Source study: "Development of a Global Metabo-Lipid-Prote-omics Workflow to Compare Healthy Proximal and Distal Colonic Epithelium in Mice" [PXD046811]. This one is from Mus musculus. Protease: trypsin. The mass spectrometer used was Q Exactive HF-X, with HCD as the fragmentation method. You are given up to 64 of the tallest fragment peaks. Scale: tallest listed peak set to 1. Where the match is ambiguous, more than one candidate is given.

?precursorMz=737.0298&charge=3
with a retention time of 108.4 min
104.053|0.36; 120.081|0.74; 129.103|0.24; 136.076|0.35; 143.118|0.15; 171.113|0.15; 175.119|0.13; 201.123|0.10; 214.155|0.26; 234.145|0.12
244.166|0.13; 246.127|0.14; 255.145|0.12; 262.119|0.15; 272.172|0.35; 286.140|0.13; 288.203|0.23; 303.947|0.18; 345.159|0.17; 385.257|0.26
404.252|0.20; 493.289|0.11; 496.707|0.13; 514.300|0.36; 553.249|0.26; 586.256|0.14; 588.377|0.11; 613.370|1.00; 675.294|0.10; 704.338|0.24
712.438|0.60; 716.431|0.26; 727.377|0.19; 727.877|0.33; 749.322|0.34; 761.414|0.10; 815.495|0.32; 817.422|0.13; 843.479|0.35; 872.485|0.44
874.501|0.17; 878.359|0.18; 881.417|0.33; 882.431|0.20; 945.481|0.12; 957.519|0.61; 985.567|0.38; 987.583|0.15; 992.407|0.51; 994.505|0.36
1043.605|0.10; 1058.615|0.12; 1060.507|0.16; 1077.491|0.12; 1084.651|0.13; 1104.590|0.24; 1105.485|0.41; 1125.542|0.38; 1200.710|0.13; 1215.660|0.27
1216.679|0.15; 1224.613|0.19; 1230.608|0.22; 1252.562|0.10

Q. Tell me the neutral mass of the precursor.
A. 2208.068 Da. Working: subtract the proton mass 1.00728 from the m/z, then multiply by 3.

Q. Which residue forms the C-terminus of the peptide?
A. Residue: arginine (R).

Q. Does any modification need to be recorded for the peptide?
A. Nope.

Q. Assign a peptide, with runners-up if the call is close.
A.
1. ARNDEYENLFNMVVEIPR 99%

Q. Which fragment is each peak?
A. 104.053 is imm M, 120.081 is imm F, 136.076 is imm Y, 175.119 is y1, 255.145 is y2-NH3, 262.119 is internal FN, 272.172 is y2, 345.159 is internal NMV, 385.257 is y3, 496.707 is b8++, 514.300 is y4, 553.249 is b9++, 586.256 is b5, 613.370 is y5, 675.294 is b11-NH3++, 712.438 is y6, 749.322 is b6, 843.479 is y7, 878.359 is b7, 957.519 is y8, 992.407 is b8, 1060.507 is y17-H2O++, 1077.491 is a9, 1104.590 is y9, 1105.485 is b9, 1252.562 is b10
Likely interfering peptide: FRIDFSDIMVLGDINTKPK (3+, m/z 737.07): 244.166 is y2, 872.485 is y8, 881.417 is b7, 985.567 is y9, 994.505 is b8, 1125.542 is b9, 1224.613 is b10